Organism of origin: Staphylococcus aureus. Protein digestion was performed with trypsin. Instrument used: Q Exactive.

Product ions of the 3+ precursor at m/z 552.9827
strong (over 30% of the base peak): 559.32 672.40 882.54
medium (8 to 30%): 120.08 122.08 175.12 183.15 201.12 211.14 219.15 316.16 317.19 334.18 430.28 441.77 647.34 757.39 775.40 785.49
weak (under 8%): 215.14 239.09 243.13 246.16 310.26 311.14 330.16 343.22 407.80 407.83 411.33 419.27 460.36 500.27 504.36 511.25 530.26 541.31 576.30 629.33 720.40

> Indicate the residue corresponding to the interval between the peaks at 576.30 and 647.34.
Gap of 71.04 observed, consistent with residue mass 71.04 for alanine (A).

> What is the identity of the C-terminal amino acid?
Residue: arginine (R).

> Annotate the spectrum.
175.12 (y1); 246.16 (y2); 317.19 (y3); 430.28 (y4); 559.32 (y5); 672.40 (y6); 785.49 (y7); 882.54 (y8); 441.77 (y8^2+); 334.18 (b3); 576.30 (b5); 647.34 (b6); 775.40 (b7); 541.31 (y5-H2O); 316.16 (b3-H2O); 629.33 (b6-H2O); 757.39 (b7-H2O); 219.15 (a2); 183.15 (int. PI-CO); 201.12 (int. SI); 211.14 (int. PI); 215.14 (int. IE-CO); 243.13 (int. IE); 330.16 (int. SIE); 120.08 (immonium F)

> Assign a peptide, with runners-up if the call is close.
VFSIEAQPIIELAAR [high, 99%]

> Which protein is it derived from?
4,4'-diapophytoene synthase (crtM, A9JQL9), residues 232 to 246 (shared; other genes: 4).